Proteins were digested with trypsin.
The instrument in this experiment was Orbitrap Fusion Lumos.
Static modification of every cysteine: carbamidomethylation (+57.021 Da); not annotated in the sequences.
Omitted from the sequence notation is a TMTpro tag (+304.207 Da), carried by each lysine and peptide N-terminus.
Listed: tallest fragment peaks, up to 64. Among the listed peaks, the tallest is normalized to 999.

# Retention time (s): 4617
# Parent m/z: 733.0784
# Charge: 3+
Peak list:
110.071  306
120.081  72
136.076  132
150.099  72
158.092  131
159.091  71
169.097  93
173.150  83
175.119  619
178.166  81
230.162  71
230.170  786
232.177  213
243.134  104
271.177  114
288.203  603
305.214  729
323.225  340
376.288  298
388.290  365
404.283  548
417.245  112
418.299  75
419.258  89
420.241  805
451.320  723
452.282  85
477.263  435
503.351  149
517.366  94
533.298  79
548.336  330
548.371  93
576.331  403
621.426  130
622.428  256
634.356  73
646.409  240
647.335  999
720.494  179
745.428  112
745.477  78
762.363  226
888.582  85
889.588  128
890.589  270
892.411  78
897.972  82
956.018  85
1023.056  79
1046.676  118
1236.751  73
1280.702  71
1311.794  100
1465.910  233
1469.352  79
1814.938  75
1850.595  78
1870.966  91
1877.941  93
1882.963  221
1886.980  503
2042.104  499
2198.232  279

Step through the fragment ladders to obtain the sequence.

Neutral mass 2196.213 Da (precursor m/z 733.0784, 3+).

With water plus a proton (19.018) as the starting point, the y ladder from the C-terminus reads:
y1 175.119: +156.101 = R
y2 288.203: +113.084 = L/I
y3 417.245: +129.042 = E
y5 647.335: +230.090 = a mass that would fit E + T, or M + V
y6 762.363: +115.028 = D
Intact peptide (MH+) less the final y ion: 1434.86 = unidentified residues

b ladder, read from the N-terminal end, beginning with a proton (1.007):
b1 404.283: +403.276 = V with the terminal +304.21
b2 517.366: +113.083 = L/I
b3 646.409: +129.043 = E
b4 745.477: +99.068 = V

Between the cleavages of b 745.477 and y 762.363, by the precursor mass: 690.39 = unidentified residues

What the steps support is VLEV[gap 690.39]D[gap 230.090]ELR; they leave the rest open. I and L are not distinguished.

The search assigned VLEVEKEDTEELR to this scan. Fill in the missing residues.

EK[+304.2071]E weighs 690.387, for the gap of 690.39.
TE weighs 230.090, for the gap of 230.090.
The peptide's calculated mass is 2196.213 Da.

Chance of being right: 99%
Ions assigned: 158.09 (y_1-NH3), 175.12 (y_1), 271.18 (y_2-NH3), 288.20 (y_2), 305.21 (tag ion), 376.29 (a_1), 404.28 (b_1), 417.25 (y_3), 517.37 (b_2), 646.41 (b_3), 647.34 (y_5), 745.48 (b_4), 762.36 (y_6)